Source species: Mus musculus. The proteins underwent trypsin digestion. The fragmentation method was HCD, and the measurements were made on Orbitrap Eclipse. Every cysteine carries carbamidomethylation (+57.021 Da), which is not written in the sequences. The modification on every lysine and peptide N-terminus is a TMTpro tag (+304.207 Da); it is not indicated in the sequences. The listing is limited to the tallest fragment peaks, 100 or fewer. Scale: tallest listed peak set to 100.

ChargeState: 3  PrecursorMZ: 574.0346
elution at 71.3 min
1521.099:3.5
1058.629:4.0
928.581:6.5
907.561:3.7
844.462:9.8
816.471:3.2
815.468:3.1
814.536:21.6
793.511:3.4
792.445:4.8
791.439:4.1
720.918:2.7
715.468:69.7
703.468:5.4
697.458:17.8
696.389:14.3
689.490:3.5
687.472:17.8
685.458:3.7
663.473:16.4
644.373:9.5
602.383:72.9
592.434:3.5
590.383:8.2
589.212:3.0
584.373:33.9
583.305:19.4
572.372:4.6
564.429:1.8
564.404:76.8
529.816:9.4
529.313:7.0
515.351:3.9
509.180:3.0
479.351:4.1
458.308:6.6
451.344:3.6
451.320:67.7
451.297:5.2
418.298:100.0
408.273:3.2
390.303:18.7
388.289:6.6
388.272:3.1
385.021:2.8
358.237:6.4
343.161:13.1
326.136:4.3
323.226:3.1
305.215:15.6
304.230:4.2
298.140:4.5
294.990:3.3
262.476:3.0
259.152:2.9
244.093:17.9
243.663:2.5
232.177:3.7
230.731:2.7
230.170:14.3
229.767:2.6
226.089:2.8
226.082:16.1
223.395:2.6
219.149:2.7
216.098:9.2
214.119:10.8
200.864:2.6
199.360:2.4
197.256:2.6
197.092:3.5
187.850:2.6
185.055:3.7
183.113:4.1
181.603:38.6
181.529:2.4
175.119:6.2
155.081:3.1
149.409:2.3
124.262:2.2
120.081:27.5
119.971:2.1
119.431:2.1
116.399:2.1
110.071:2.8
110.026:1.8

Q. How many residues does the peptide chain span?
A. The peptide is 10 residues long.

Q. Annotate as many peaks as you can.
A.
y1: 451.320
y2: 564.404
y3: 663.473
b1: 418.298
b2: 515.351
b3: 602.383
b4: 715.468
b5: 814.536
b6: 928.581
b3-H2O: 584.373
b4-H2O: 697.458
a1: 390.303
a4: 687.472
int(VN): 214.119
int(NE-CO): 216.098
int(NE-H2O): 226.082
int(NE): 244.093
int(VNE): 343.161
intact tag: 305.215

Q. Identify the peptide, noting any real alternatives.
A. LPSIVNEVLK
Est. probability: 99%
Competing matches: none in contention